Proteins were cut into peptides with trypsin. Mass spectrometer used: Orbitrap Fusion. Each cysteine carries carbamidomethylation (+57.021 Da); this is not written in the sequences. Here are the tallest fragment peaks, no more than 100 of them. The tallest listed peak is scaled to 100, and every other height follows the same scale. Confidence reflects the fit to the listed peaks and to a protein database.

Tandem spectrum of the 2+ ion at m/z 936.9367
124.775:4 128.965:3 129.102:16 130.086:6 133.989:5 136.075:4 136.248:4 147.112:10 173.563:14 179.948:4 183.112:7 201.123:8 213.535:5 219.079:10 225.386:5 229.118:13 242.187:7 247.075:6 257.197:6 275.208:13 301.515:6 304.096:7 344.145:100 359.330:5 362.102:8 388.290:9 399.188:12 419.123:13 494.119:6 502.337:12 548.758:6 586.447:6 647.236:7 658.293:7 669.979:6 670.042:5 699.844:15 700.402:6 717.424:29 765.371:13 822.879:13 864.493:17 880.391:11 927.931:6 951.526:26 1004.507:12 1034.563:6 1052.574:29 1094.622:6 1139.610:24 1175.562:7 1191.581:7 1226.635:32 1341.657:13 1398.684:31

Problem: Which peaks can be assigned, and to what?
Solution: {"b3": 344.145, "y11": 1226.635, "y13": 1398.684, "y9": 1052.574, "y6": 717.424, "y8": 951.526, "y10": 1139.610, "y7": 864.493, "y1-H2O": 129.102, "y13^2": 699.844, "y14^2": 765.371, "int(DDMG)": 419.123, "y12": 1341.657, "b2": 229.118, "y2": 275.208, "y15^2": 822.879, "y4": 502.337, "y16^2": 880.391, "y1": 147.112, "int(DM-CO)": 219.079, "y3": 388.290, "a2": 201.123, "int(DDM)": 362.102, "b6": 647.236, "int(LK)": 242.187, "int(DMG)": 304.096, "int(DM)": 247.075, "precursor-H2O^2": 927.931, "y2-H2O": 257.197, "y1-NH3": 130.086, "y6-NH3": 700.402, "y9-H2O": 1034.563}

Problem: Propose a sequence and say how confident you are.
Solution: LDDMGDSSTSFSQNLKK
Match probability: 99%

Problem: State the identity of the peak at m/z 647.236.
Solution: m/z 647.236 corresponds to b6, i.e. the first 6 residues (LDDMGD), charge 1+.

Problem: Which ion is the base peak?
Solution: That's b3 at m/z 344.145, in other words the first 3 residues (LDD), charge 1+.